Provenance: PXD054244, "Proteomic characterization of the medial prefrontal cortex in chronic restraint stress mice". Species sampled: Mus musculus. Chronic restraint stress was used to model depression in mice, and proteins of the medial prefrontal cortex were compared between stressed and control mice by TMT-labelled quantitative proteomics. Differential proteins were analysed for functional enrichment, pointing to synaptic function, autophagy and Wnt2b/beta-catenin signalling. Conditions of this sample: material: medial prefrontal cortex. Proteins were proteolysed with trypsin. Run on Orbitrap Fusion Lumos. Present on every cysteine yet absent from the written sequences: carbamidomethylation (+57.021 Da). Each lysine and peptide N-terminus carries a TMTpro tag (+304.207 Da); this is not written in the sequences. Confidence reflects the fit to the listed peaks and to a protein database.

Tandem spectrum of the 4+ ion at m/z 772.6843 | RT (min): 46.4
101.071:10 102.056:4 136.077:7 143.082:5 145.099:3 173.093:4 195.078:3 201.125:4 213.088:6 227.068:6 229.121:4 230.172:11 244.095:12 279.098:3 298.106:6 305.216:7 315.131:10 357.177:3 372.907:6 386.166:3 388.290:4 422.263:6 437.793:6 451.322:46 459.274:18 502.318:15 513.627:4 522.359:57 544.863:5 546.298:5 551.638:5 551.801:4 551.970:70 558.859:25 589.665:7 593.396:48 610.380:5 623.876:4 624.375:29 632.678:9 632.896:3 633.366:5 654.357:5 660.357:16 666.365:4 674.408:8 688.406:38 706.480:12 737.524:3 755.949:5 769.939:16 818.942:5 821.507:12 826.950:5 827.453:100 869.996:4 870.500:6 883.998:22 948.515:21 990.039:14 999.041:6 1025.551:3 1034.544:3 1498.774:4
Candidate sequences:
#1 KHELMQYDLETAAQDLAAK	99%
PTMs: only the fixed ones; Elemental formula: C118[13C]21H226N28[15N]6O41S; Error: +6.1 ppm; Explained intensity: 84%; Cleavages seen: 16 of 18; Neutral mass: 3086.708 Da; Residues whose order the peaks leave open: A12-Q14
Assignments: {"101.07": "immonium Q", "102.06": "immonium E", "136.08": "immonium Y", "143.08": "internal AA", "145.10": "internal TA-CO", "173.09": "internal TA", "201.13": "internal DL-CO", "229.12": "internal DL", "244.10": "internal QD", "279.10": "internal YD", "305.22": "cleaved tag", "315.13": "internal AQD", "357.18": "internal QDL", "372.91": "b4^3+", "386.17": "internal AAQD", "437.79": "b2^2+", "451.32": "y1", "459.27": "b6^3+", "502.32": "b3^2+", "513.63": "b7^3+", "522.36": "y2", "551.97": "b8^3+", "558.86": "b4^2+", "589.67": "b9^3+", "593.40": "y3", "624.38": "b5^2+", "632.68": "b10^3+", "666.37": "b11^3+", "688.41": "b6^2+", "706.48": "y4", "737.52": "b1", "769.94": "b7^2+", "818.94": "b8-NH3^2+", "821.51": "y5", "827.45": "b8^2+", "884.00": "b9^2+", "948.52": "b10^2+", "990.04": "b11-H2O^2+", "999.04": "b11^2+", "1025.55": "b12-H2O^2+"}